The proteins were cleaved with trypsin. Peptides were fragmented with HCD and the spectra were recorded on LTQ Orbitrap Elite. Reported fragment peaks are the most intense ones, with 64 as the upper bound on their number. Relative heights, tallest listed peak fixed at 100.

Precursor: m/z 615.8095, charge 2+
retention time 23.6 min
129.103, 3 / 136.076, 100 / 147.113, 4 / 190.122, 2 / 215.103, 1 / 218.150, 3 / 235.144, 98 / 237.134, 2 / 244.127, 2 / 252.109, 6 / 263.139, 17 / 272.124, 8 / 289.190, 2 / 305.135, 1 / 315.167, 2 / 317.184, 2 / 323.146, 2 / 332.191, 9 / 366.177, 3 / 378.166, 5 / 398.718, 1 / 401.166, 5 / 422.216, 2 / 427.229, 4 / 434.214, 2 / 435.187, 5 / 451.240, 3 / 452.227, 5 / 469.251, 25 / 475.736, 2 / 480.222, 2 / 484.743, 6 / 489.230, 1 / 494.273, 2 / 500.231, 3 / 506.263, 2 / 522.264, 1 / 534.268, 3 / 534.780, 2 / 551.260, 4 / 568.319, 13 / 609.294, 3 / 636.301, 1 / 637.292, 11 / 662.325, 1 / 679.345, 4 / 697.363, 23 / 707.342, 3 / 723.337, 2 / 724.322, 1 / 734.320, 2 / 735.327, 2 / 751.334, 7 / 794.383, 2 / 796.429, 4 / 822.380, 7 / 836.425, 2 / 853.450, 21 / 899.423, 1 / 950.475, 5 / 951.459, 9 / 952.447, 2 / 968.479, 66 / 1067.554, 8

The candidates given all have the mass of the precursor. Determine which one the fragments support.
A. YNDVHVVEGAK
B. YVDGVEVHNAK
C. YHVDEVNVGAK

B; YVDGVEVHNAK. For the b and y ions, the match counts are 4 for A, 17 for B and 4 for C.

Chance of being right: 0.99
Identified fragments: 129.103: y1-H2O+ | 136.076: imm Y | 147.113: y1+ | 215.103: internal VD | 218.150: y2+ | 235.144: a2+ | 237.134: internal VH | 252.109: internal HN | 263.139: b2+ | 272.124: internal VDG | 315.167: y3-NH3+ | 323.146: internal HNA | 332.191: y3+ | 366.177: internal EVH | 378.166: b3+ | 398.718: y7++ | 401.166: internal DGVE | 422.216: internal VHNA | 427.229: y8++ | 435.187: b4+ | 451.240: y4-H2O+ | 452.227: y4-NH3+ | 469.251: y4+ | 475.736: y9-H2O++ | 480.222: internal EVHN | 484.743: y9++ | 568.319: y5+ | 679.345: y6-H2O+ | 697.363: y6+ | 796.429: y7+ | 836.425: y8-NH3+ | 853.450: y8+ | 899.423: b8+ | 950.475: y9-H2O+ | 951.459: y9-NH3+ | 968.479: y9+ | 1067.554: y10+